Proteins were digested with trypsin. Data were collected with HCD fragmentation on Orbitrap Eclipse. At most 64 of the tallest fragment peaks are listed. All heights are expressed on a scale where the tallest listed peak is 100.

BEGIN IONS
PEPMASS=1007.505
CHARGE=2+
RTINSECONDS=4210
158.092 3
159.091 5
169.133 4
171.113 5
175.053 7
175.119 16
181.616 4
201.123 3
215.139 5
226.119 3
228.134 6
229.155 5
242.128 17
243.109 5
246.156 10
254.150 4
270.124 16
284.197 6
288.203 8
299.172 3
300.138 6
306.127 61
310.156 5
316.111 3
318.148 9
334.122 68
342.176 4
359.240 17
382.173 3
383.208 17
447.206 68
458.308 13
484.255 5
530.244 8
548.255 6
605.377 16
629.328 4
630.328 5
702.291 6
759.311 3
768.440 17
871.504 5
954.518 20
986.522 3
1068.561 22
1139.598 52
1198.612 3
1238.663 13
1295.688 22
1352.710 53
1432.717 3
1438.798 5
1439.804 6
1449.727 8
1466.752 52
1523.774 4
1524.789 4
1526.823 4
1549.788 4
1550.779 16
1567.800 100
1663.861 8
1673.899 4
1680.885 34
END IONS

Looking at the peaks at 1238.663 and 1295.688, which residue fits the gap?
Measured gap 57.025 versus residue mass 57.021: a match to glycine (G).

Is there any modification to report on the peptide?
Yes; oxidation on M1.

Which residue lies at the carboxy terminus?
R = arginine.

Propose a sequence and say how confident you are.
M(ox)WITNGGVANWYFVLAR
Conf.: 99%
Other possibilities: -

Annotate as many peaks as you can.
175.119 (y1); 246.156 (y2); 359.240 (y3); 458.308 (y4); 605.377 (y5); 768.440 (y6); 954.518 (y7); 1068.561 (y8); 1139.598 (y9); 1238.663 (y10); 1295.688 (y11); 1352.710 (y12); 1466.752 (y13); 1567.800 (y14); 1680.885 (y15); 334.122 (b2); 447.206 (b3); 548.255 (b4); 158.092 (y1-NH3); 1449.727 (y13-NH3); 1549.788 (y14-H2O); 1550.779 (y14-NH3); 1663.861 (y15-NH3); 270.124 (b2-CH4SO); 316.111 (b2-H2O); 383.208 (b3-CH4SO); 484.255 (b4-CH4SO); 530.244 (b4-H2O); 702.291 (b6-NH3); 759.311 (b7-NH3); 306.127 (a2); 171.113 (internal VA); 215.139 (internal IT); 228.134 (internal GVA); 284.197 (internal VLA); 342.176 (internal GVAN); 159.091 (imm W)

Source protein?
Medium-chain specific acyl-CoA dehydrogenase, mitochondrial (Mcad, Q9VSA3), residues 186 to 202.